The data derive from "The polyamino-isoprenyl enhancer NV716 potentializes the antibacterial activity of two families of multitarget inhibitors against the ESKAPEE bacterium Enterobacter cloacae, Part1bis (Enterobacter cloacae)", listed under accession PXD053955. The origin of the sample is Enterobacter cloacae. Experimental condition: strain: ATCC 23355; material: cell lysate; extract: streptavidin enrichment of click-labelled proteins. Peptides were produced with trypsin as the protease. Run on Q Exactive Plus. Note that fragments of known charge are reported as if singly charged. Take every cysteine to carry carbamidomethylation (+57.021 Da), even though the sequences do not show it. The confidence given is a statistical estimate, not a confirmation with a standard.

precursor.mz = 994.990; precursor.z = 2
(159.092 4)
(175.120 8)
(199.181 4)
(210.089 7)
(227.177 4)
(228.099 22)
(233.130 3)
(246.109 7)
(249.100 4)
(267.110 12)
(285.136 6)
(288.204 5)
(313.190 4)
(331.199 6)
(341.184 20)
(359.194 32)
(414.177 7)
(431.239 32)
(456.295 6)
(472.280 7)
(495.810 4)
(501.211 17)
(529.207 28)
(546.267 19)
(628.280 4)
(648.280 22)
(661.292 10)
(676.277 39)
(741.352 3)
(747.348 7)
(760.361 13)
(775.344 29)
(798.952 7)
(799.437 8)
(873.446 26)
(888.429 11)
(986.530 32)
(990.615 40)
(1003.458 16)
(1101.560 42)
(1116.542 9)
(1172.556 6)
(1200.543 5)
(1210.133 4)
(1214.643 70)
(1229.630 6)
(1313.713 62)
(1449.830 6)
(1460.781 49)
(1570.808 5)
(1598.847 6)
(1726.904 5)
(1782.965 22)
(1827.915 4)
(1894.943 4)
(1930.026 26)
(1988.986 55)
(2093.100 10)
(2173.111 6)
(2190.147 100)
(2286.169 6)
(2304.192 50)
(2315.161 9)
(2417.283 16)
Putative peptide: FDEHFVLDILVDDGQAR
Reliability: 99%
Modifications: none
Elemental formula: C89H133N23O29
Theoretical neutral mass: 1987.9640 Da
Intensity explained: 57%
Bond coverage: 11 of 16
Neutral mass: 1987.965 Da
Order not fixed by the main ion series: F1-H4, G14-A16
Peaks accounted for: y(11) (1214.64); y(12) (1313.71); precursor (1988.99); y(13) (1460.78); y(10) (1101.56); b(5) (676.28); y(9) (986.53); y(4) (431.24); b(6) (775.34); b(4) (529.21); y(8) (873.45); a(5) (648.28); y(5) (546.27); a(4) (501.21); b(8) (1003.46); y(7) (760.36); internal EH (267.11); b(7) (888.43); y(6) (661.29); b(9) (1116.54); y(1) (175.12); a(6) (747.35); internal EHF (414.18); internal HF (285.14); b(10) (1229.63); internal EH-H2O (249.10); internal IL (227.18); internal IL-CO (199.18)